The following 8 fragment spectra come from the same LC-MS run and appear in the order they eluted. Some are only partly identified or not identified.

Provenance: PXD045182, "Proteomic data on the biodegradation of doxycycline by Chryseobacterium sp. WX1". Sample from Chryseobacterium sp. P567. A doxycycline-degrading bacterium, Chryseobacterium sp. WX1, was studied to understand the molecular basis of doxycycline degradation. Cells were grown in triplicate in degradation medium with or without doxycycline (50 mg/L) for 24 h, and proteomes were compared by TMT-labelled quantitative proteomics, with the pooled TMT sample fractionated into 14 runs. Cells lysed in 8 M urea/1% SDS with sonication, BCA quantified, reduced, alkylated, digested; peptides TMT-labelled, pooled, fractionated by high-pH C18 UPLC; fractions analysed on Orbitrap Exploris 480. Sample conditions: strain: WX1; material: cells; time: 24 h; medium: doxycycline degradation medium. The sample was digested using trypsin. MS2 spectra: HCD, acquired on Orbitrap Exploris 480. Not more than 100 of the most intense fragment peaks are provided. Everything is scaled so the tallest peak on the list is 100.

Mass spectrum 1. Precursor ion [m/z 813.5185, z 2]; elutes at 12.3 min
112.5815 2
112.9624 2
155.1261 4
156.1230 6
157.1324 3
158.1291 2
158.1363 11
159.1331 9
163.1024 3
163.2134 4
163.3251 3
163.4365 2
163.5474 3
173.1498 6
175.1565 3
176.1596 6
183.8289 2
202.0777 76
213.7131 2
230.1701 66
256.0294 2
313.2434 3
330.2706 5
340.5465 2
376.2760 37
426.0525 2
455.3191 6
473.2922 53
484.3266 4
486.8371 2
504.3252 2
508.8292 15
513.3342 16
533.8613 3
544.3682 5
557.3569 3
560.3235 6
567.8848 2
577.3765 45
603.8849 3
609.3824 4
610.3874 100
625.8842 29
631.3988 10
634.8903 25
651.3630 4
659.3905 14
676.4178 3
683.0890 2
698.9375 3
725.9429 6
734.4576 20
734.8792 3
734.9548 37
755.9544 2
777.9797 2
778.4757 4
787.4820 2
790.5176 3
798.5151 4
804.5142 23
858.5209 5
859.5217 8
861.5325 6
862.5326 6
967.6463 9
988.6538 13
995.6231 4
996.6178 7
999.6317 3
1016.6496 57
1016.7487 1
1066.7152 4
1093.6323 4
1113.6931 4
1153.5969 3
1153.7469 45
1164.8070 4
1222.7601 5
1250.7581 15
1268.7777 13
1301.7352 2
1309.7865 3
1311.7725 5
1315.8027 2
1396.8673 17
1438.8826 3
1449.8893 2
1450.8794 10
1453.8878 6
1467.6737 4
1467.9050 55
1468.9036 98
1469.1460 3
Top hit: [TMT6plex]-KDSVK[TMT6plex]PHK[TMT6plex]
Conf.: 60%
Other possibilities: K[TMT6plex]DSVK[TMT6plex]PHK[TMT6plex] (30%)
Annotation for the leading candidate:
- 376.2760: y1+ +K[TMT6plex]
- 513.3342: y2+ +H
- 610.3874: y3+ +P
- 967.6463: y4+ +K[TMT6plex]
- 484.3266: y4++
- 1066.7152: y5+ +V
- 533.8613: y5++
- 1153.7469: y6+ +S
- 577.3765: y6++
- 1268.7777: y7+ +D
- 634.8903: y7++
- 473.2922: b2+ +[TMT6plex]-KD
- 560.3235: b3+ +S
- 659.3905: b4+ +V
- 1016.6496: b5+ +K[TMT6plex]
- 508.8292: b5++
- 557.3569: b6++ +P
- 1250.7581: b7+ +H
- 625.8842: b7++
- 999.6317: b5-NH3+
- 330.2706: a1+
- 631.3988: a4+
- 988.6538: a5+
- 1222.7601: a7+
- 804.5142: p-H2O++
- 455.3191: K[TMT6plex]P internal
- 544.3682: SVK[TMT6plex] internal
- 230.1701: whole tag

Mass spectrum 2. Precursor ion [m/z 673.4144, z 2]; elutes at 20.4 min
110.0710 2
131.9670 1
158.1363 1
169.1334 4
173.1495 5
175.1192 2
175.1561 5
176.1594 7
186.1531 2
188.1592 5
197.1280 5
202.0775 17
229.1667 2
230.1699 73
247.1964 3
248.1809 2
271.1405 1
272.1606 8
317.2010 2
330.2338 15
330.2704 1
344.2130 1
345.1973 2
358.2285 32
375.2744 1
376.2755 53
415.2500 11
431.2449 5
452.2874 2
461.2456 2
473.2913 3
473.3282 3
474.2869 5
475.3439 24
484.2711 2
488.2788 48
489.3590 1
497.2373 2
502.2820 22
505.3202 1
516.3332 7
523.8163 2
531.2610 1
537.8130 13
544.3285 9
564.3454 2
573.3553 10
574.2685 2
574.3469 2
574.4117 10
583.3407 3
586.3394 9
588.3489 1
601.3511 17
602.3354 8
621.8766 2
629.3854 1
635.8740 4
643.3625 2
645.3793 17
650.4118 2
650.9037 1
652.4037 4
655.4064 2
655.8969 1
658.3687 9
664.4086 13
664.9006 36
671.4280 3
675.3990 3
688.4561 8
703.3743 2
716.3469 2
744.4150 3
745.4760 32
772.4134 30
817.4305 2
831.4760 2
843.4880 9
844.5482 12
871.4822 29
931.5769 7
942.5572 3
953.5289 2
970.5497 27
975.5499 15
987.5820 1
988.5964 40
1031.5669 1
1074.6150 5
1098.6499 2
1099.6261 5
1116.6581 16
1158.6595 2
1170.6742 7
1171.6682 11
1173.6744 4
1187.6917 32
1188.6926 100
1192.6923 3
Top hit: [TMT6plex]-QGSVGNVVK[TMT6plex]
Conf.: 99%
PTMs: a TMT 6/10/11-plex tag on the N-terminus and a TMT 6/10/11-plex tag on K9 | Chemical formula: C53[13C]8H106N14[15N]2O17 | Explained intensity: 54%
Annotation:
- 376.2755: y1+ +K[TMT6plex]
- 475.3439: y2+ +V
- 574.4117: y3+ +V
- 688.4561: y4+ +N
- 745.4760: y5+ +G
- 844.5482: y6+ +V
- 931.5769: y7+ +S
- 988.5964: y8+ +G
- 358.2285: b1+ +[TMT6plex]-Q
- 415.2500: b2+ +G
- 502.2820: b3+ +S
- 601.3511: b4+ +V
- 658.3687: b5+ +G
- 772.4134: b6+ +N
- 871.4822: b7+ +V
- 970.5497: b8+ +V
- 671.4280: y4-NH3+
- 484.2711: b3-H2O+
- 583.3407: b4-H2O+
- 953.5289: b8-NH3+
- 330.2338: a1+
- 474.2869: a3+
- 573.3553: a4+
- 744.4150: a6+
- 843.4880: a7+
- 942.5572: a8+
- 664.4086: p-H2O++
- 664.9006: p-NH3++
- 271.1405: VGN internal
- 230.1699: whole tag

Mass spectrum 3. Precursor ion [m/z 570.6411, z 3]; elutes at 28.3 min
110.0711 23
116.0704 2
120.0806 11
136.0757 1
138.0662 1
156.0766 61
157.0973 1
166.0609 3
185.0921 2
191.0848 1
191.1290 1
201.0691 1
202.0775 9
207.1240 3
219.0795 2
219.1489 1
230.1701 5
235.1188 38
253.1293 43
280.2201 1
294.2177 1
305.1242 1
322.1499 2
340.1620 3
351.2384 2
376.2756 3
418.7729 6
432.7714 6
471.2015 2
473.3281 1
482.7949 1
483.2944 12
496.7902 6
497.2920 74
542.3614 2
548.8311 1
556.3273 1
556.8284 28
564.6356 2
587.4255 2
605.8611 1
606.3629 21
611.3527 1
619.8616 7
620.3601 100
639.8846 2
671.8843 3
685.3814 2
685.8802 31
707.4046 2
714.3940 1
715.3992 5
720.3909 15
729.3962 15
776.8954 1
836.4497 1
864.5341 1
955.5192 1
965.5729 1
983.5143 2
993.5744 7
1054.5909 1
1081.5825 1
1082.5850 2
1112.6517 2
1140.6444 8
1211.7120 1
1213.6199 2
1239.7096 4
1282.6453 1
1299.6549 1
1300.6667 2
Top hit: [TMT6plex]-K[TMT6plex]GGYEFVMSPH
Conf.: 99%
PTMs: a TMT 6/10/11-plex tag on the N-terminus and a TMT 6/10/11-plex tag on K1 | Chemical formula: C73[13C]8H122N16[15N]2O20S | Explained intensity: 77%
Annotation:
- 156.0766: y1+ +H
- 253.1293: y2+ +P
- 340.1620: y3+ +S
- 471.2015: y4+ +M
- 587.4255: b1+ +[TMT6plex]-K[TMT6plex]
- 294.2177: b1++
- 351.2384: b3++ +GG
- 864.5341: b4+ +Y
- 432.7714: b4++
- 993.5744: b5+ +E
- 497.2920: b5++
- 1140.6444: b6+ +F
- 1239.7096: b7+ +V
- 620.3601: b7++
- 685.8802: b8++ +M
- 729.3962: b9++ +S
- 138.0662: y1-H2O+
- 235.1188: y2-H2O+
- 322.1499: y3-H2O+
- 611.3527: b7-H2O++
- 720.3909: b9-H2O++
- 1112.6517: a6+
- 1211.7120: a7+
- 564.6356: p-H2O+++
- 157.0973: SP-CO internal
- 185.0921: SP internal
- 191.0848: MS-CO internal
- 201.0691: MS-H2O internal
- 219.0795: MS internal
- 110.0711: imm. H
- 120.0806: imm. F
- 136.0757: imm. Y
- 230.1701: whole tag

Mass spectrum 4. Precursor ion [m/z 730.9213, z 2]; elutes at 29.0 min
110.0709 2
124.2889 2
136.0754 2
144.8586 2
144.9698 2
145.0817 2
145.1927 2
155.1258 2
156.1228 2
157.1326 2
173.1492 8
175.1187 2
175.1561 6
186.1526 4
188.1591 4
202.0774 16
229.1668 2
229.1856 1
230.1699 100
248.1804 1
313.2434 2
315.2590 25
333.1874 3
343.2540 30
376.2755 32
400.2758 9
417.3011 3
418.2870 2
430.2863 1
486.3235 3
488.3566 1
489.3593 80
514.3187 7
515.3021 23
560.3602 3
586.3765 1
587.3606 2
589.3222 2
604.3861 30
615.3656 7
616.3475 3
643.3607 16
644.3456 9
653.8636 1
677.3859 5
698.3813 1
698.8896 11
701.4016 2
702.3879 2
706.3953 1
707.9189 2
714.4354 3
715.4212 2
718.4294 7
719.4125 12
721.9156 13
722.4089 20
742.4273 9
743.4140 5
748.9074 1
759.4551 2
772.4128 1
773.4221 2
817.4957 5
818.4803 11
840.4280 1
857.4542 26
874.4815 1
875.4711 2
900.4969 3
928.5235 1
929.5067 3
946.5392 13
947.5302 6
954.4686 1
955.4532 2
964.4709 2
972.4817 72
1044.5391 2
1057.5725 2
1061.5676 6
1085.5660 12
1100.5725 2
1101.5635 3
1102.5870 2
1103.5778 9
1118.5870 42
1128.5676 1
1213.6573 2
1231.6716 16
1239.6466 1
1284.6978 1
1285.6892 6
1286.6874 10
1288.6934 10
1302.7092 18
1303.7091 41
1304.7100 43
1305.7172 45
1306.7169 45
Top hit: [TMT6plex]-IGNEVN[Deamidated]DLK[TMT6plex]
Conf.: 95%
PTMs: a TMT 6/10/11-plex tag on the N-terminus, deamidation on N6 and a TMT 6/10/11-plex tag on K9 | Chemical formula: C58[13C]8H111N13[15N]2O21 | Explained intensity: 58%
Annotation:
- 376.2755: y1+ +K[TMT6plex]
- 489.3593: y2+ +L
- 604.3861: y3+ +D
- 719.4125: y4+ +N[Deamidated]
- 818.4803: y5+ +V
- 947.5302: y6+ +E
- 1061.5676: y7+ +N
- 1118.5870: y8+ +G
- 343.2540: b1+ +[TMT6plex]-I
- 400.2758: b2+ +G
- 514.3187: b3+ +N
- 643.3607: b4+ +E
- 742.4273: b5+ +V
- 857.4542: b6+ +N[Deamidated]
- 972.4817: b7+ +D
- 1085.5660: b8+ +L
- 586.3765: y3-H2O+
- 587.3606: y3-NH3+
- 701.4016: y4-H2O+
- 702.3879: y4-NH3+
- 929.5067: y6-H2O+
- 1044.5391: y7-NH3+
- 1100.5725: y8-H2O+
- 1101.5635: y8-NH3+
- 840.4280: b6-NH3+
- 954.4686: b7-H2O+
- 955.4532: b7-NH3+
- 315.2590: a1+
- 486.3235: a3+
- 615.3656: a4+
- 714.4354: a5+
- 1057.5725: a8+
- 721.9156: p-H2O++
- 722.4089: p-NH3++
- 230.1699: whole tag

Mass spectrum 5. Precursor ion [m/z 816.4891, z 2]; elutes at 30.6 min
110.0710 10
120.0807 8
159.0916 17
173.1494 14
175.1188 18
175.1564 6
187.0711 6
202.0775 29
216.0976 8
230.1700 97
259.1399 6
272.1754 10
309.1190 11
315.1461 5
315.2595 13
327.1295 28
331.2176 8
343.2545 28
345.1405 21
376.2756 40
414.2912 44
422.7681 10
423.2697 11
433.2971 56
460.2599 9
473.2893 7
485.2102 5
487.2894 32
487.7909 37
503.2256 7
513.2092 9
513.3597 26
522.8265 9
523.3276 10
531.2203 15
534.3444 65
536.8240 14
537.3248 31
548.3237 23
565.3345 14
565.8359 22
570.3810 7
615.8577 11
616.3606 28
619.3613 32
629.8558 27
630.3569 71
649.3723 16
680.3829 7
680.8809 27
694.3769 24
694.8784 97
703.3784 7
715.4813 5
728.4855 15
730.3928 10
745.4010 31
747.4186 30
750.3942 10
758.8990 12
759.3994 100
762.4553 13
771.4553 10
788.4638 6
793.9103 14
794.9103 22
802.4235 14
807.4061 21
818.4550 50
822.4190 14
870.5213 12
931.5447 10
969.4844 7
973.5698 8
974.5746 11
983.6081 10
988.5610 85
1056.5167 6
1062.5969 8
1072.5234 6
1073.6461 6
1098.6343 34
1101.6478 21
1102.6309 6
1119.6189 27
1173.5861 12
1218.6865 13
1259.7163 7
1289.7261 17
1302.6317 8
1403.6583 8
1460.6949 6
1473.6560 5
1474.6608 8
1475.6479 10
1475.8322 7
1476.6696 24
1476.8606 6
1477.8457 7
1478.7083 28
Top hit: [TMT6plex]-LAVGGGSVIDGTK[TMT6plex]
Conf.: 98%
PTMs: a TMT 6/10/11-plex tag on the N-terminus and a TMT 6/10/11-plex tag on K13 | Chemical formula: C66[13C]8H128N16[15N]2O22 | Explained intensity: 24%
Annotation:
- 376.2756: y1+ +K[TMT6plex]
- 534.3444: y3+ +GT
- 649.3723: y4+ +D
- 762.4553: y5+ +I
- 1062.5969: y9+
- 1119.6189: y10+ +G
- 1218.6865: y11+ +V
- 1289.7261: y12+ +A
- 343.2545: b1+ +[TMT6plex]-L
- 414.2912: b2+ +A
- 513.3597: b3+ +V
- 570.3810: b4+ +G
- 771.4553: b7+ +GGS
- 870.5213: b8+ +V
- 983.6081: b9+ +I
- 1098.6343: b10+ +D
- 315.2595: a1+
- 230.1700: whole tag

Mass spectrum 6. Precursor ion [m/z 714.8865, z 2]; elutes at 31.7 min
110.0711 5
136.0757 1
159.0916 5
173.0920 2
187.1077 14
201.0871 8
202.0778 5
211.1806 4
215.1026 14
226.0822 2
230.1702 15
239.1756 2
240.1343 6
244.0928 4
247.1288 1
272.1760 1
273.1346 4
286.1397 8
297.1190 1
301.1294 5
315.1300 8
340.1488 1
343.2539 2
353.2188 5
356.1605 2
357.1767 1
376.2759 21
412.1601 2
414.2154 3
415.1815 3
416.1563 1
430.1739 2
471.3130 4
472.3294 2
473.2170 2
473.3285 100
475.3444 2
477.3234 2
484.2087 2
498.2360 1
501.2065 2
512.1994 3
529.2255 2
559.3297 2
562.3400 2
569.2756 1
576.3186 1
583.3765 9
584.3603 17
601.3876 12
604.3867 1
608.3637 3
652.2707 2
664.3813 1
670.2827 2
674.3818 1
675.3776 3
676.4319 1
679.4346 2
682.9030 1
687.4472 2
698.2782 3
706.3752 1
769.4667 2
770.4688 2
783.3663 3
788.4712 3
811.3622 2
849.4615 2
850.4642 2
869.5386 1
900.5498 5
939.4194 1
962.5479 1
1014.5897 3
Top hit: DVAENWLQPK[TMT6plex]
Conf.: 99%
PTMs: a TMT 6/10/11-plex tag on K10 | Chemical formula: C62[13C]4H102N15[15N]O19 | Explained intensity: 75%
Annotation:
- 376.2759: y1+ +K[TMT6plex]
- 473.3285: y2+ +P
- 601.3876: y3+ +Q
- 900.5498: y5+ +WL
- 1014.5897: y6+ +N
- 215.1026: b2+ +DV
- 286.1397: b3+ +A
- 415.1815: b4+ +E
- 529.2255: b5+ +N
- 583.3765: y3-H2O+
- 584.3603: y3-NH3+
- 512.1994: b5-NH3+
- 698.2782: b6-NH3+
- 811.3622: b7-NH3+
- 939.4194: b8-NH3+
- 187.1077: a2+
- 706.3752: p-NH3++
- 173.0920: AE-CO internal
- 201.0871: AE internal
- 226.0822: EN-H2O internal
- 244.0928: EN internal
- 273.1346: NW-CO internal
- 297.1190: AEN-H2O internal
- 301.1294: NW internal
- 315.1300: AEN internal
- 412.1601: ENW-H2O internal
- 414.2154: NWL internal
- 430.1739: ENW internal
- 501.2065: AENW internal
- 159.0916: imm. W
- 230.1702: whole tag

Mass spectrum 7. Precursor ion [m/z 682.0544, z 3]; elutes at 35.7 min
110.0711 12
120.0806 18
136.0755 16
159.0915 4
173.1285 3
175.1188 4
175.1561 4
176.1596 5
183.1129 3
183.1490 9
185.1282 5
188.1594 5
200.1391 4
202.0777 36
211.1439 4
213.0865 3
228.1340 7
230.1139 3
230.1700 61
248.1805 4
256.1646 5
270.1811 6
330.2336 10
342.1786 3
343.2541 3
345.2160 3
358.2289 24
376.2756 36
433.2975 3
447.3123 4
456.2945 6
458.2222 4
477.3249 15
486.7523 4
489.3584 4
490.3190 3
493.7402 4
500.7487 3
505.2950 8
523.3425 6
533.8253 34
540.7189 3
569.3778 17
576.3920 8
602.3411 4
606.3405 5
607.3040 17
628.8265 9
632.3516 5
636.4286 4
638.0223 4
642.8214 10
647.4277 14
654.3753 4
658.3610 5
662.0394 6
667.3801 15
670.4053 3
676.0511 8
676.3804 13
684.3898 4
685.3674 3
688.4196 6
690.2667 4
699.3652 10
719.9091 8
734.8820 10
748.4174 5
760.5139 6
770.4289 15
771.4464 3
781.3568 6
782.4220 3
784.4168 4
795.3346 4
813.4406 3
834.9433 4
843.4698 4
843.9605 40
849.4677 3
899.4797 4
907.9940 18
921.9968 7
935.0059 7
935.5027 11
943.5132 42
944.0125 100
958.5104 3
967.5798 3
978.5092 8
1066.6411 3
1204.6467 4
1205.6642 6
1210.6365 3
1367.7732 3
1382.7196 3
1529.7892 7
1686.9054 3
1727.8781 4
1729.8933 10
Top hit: unidentified

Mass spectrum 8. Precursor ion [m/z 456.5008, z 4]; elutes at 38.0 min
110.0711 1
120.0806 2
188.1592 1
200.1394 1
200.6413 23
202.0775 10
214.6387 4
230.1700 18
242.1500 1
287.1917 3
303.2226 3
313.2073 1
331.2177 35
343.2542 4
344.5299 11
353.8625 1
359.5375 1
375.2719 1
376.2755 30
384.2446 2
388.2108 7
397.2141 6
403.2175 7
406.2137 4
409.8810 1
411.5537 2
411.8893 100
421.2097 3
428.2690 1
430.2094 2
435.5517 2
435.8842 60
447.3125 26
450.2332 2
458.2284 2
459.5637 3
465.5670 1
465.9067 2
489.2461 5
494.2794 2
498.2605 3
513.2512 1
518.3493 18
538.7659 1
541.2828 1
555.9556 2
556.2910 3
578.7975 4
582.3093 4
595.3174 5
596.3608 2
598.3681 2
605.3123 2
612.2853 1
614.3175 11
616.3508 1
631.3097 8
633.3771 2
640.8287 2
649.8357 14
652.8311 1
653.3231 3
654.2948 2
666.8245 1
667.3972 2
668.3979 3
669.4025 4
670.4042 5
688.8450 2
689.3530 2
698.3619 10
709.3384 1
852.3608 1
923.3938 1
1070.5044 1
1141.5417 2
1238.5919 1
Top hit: [TMT6plex]-TPPAAIQLMDAAK[TMT6plex], carrying a calcium ion in place of two protons (+37.947 Da) at an undetermined site
Conf.: 90%
Annotation:
- 376.2755: y1+ +K[TMT6plex]
- 447.3125: y2+ +A
- 518.3493: y3+ +A
- 458.2284: y6++ +LMD[Cation:Ca]
- 578.7975: y8++ +IQ
- 614.3175: y9++ +A
- 649.8357: y10++ +A
- 698.3619: y11++ +P
- 331.2177: b1+ +[TMT6plex]-T
- 428.2690: b2+ +P
- 596.3608: b4+ +PA
- 667.3972: b5+ +A
- 654.2948: y4-NH3+
- 513.2512: y7-H2O++
- 605.3123: y9-H2O++
- 640.8287: y10-H2O++
- 689.3530: y11-H2O++
- 303.2226: a1+
- 230.1700: whole tag